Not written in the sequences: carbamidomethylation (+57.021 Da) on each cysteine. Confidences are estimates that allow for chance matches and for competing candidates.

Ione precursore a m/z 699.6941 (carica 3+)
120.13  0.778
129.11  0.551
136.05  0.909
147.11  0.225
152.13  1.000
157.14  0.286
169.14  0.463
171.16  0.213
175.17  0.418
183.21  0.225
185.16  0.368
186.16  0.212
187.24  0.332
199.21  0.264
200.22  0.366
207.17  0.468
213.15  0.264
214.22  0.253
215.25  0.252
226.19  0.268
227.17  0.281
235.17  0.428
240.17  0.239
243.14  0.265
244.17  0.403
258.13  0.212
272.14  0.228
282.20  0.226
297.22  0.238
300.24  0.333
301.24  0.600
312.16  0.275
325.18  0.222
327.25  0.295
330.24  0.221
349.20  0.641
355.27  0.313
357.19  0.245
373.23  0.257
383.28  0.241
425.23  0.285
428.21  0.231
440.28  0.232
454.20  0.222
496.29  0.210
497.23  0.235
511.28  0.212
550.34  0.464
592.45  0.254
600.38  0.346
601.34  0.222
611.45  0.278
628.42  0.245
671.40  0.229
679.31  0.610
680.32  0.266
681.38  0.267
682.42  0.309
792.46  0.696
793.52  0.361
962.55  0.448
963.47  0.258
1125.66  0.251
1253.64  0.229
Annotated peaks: y1 +R at 175.17, y5 at 550.34, y6 +E at 679.31, y7 +I at 792.46, y9 +GI at 962.55, y10 +Y at 1125.66, y12 +GA at 1253.64, b2 +SF at 235.17, y1-H2O at 157.14, a2 at 207.17, y3 or b3 at 349.20, Imm-F at 120.13, Imm-Y at 136.05, y6 isotope at 680.32, y7 isotope at 793.52, y9 isotope at 963.47
Call: SFNIPALTGAYGIIENSSSR [90%]
Modifications: none; Chemical formula: C92H145N25O31; Theoretical neutral mass: 2096.0538 Da; Mass error: +3.2 ppm; Explained intensity: 35%; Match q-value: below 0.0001; Protein match: Protein MalY (malY, P23256); Position in protein: 234-253; Neutral mass: 2096.060 Da; Order not shown by the fragments: S1-F2, N3-T8, G9-A10, G12-I13, N16-S19

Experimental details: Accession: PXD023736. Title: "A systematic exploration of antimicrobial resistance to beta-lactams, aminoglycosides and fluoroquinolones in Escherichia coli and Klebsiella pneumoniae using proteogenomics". Material from Escherichia coli was analysed. Experimental condition: material: cell pellet; medium: Mueller-Hinton II broth; time: overnight culture. The digesting enzyme was trypsin. Fragmentation: HCD; instrument: Orbitrap Fusion Lumos. Expect fragment mass errors of up to 0.5 m/z.